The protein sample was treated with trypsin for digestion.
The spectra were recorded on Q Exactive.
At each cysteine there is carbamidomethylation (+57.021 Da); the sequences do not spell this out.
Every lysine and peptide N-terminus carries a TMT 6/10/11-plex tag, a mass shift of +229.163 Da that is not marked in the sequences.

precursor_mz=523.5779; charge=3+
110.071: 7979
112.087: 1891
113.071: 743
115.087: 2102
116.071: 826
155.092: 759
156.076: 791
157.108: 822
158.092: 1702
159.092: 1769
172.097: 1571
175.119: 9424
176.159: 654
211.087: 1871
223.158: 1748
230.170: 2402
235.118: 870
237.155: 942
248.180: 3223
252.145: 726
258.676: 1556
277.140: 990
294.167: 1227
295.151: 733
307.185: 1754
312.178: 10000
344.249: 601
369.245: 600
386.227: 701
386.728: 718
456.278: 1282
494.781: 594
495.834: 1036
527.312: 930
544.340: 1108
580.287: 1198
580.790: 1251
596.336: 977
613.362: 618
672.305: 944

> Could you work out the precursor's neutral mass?
The calculation (m/z − 1.00728) × 3 returns 1567.712 Da.

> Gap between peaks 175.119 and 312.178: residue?
With a residue mass of 137.059, histidine (H) matches the gap of 137.059.

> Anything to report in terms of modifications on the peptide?
Yes. Modification(s): phosphorylation on S4.

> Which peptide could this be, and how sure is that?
{"RSAS(ph)WGSTDHR": "very high"}

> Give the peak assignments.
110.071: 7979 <H immonium>
112.087: 1891 <R-NH3 immonium>
113.071: 743 <?>
115.087: 2102 <?>
116.071: 826 <?>
155.092: 759 <?>
156.076: 791 <?>
157.108: 822 <y1-H2O>
158.092: 1702 <y1-NH3>
159.092: 1769 <W immonium>
172.097: 1571 <?>
175.119: 9424 <y1>
176.159: 654 <?>
211.087: 1871 <?>
223.158: 1748 <?>
230.170: 2402 <whole tag>
235.118: 870 <?>
237.155: 942 <b2^2>
248.180: 3223 <?>
252.145: 726 <?>
258.676: 1556 <?>
277.140: 990 <?>
294.167: 1227 <y2-H2O>
295.151: 733 <y2-NH3>
307.185: 1754 <b4-H3PO4^2>
312.178: 10000 <y2>
344.249: 601 <?>
369.245: 600 <?>
386.227: 701 <?>
386.728: 718 <?>
456.278: 1282 <b2-NH3>
494.781: 594 <?>
495.834: 1036 <?>
527.312: 930 <b3-NH3>
544.340: 1108 <b3>
580.287: 1198 <b9-H3PO4^2>
580.790: 1251 <b9-H3PO4^2+i>
596.336: 977 <?>
613.362: 618 <b4-H3PO4>
672.305: 944 <y6>

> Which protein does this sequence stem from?
Protein FAM117A (FAM117A, Q9C073), residues 142 to 152.